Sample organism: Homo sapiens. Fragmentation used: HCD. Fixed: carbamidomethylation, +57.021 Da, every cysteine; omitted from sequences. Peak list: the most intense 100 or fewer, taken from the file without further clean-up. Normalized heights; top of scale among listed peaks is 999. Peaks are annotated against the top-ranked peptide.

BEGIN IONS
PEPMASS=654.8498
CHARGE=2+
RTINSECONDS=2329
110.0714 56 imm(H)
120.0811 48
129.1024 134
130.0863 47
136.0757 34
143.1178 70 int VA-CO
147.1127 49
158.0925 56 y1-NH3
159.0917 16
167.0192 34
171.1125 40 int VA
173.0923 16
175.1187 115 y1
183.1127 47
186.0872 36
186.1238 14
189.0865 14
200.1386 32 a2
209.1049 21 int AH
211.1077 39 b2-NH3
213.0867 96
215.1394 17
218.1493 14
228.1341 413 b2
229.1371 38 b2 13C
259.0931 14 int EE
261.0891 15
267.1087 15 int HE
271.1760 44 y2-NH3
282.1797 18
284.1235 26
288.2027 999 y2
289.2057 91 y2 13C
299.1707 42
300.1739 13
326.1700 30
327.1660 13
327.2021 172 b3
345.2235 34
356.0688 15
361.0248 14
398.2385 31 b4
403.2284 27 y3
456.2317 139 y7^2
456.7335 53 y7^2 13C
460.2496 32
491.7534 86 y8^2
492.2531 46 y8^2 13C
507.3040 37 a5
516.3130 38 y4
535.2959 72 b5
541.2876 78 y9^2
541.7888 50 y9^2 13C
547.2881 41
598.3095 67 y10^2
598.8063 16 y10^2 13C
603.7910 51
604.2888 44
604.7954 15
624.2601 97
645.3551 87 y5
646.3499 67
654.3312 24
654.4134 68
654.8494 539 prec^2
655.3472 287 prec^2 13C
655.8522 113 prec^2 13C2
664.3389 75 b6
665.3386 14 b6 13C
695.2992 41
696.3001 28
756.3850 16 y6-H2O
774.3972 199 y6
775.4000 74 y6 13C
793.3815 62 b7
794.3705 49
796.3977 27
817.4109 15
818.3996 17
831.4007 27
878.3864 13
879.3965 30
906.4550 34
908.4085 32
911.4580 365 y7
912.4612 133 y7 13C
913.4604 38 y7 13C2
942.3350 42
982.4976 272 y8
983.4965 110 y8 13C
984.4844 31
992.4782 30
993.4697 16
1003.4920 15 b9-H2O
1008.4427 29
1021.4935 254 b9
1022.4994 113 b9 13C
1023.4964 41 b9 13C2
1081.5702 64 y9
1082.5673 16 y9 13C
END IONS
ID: LNVAHEEIDLR
Est. probability: 99%
Next best: none close
Modifications: none | Molecular formula: C56H93N17O19 | Mass error: +1.3 ppm | Bond coverage: 10 of 10 | Protein match: DNA repair nuclease/redox regulator APEX1 (APEX1, P27695) | Location: 211-221 | Organism: Homo sapiens | Measured neutral mass: 1307.685 Da | Order not fixed by the main ion series: none